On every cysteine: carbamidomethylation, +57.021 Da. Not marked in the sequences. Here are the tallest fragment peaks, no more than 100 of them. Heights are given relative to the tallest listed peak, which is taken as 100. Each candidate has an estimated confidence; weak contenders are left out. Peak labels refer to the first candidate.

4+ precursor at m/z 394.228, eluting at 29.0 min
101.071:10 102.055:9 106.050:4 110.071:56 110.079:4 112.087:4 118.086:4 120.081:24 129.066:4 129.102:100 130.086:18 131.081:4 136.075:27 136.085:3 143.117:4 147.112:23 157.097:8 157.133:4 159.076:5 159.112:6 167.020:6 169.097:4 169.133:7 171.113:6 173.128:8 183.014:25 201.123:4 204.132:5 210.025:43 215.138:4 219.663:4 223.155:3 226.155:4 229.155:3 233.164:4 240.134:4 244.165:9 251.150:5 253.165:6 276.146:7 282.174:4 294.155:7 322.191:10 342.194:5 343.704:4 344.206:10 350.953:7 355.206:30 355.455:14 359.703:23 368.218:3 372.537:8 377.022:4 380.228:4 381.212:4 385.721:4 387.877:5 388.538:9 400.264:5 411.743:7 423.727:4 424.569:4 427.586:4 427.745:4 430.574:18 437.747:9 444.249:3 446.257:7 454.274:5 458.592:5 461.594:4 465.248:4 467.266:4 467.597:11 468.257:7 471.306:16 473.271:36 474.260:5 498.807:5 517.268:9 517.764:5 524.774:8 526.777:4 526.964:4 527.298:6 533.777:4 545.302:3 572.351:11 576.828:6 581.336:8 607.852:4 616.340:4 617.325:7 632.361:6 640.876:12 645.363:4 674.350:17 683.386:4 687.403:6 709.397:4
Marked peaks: {"y1 +K": 147.11, "y2 +P": 244.17, "y3 +R": 400.26, "y4 +A": 471.31, "y5 +T": 572.35, "y11^2": 640.88, "y11^3": 427.59, "y12^2 +H": 709.40, "y12^3": 473.27, "y12^4": 355.21, "b2 +GV": 157.10, "b3 +H": 294.16, "b5^2 +LR": 282.17, "b8^2 +PVN[Deamidated]": 437.75, "b12^3": 444.25, "y1-17": 130.09, "y2-18": 226.16, "y4-17": 454.27, "y6-17": 683.39, "y6-17^2": 342.19, "y11-17^2": 632.36, "b3-18": 276.15, "b6-17^2": 322.19, "a2": 129.10, "int(RPVN[Deamidated])": 468.26, "Q immonium": 101.07, "H immonium": 110.07, "R-17 immonium": 112.09, "y12^4 isotope": 355.46}
Candidate peptides:
- GVHLRPVN[Deamidated]QTARPK (prob. 0.95)
Modified residues: deamidation on N8
Chemical formula: C68H116N24O19
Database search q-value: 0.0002
Protein match: Shootin-1 (SHTN1, A0MZ66)
Residues: 420-433
Taxon: Homo sapiens
Observed mass: 1572.883 Da

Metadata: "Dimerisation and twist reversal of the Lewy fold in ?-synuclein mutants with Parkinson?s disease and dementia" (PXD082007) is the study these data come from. The material is from Homo sapiens. The sample: material: brain; extract: sarkosyl-insoluble fraction; method: label-free LC-MS/MS, Q Exactive Plus. Proteins were cut into peptides with trypsin. The fragments were produced by HCD.